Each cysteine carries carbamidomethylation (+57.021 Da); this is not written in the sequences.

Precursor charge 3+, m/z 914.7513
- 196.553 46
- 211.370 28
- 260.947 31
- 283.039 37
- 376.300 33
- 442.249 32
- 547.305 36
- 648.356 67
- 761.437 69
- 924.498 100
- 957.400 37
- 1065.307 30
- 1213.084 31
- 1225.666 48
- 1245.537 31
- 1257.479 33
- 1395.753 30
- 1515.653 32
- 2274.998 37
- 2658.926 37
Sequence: EMGRPEEQDDSENSTIYITGLTEK (confidence 90%)
Modified residues: none
Explained intensity: 51%
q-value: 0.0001
Marked peaks:
547.305 y5
648.356 y6
761.437 y7
924.498 y8
1225.666 y11
1213.084 y21 2+
957.400 b8
1257.479 b11-NH3

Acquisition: The sample material stems from Sparus aurata. Experimental condition: material: liver; trial: overcrowding; time: 54 days. Cleaved with trypsin. Measurements were performed with Q Exactive as the instrument.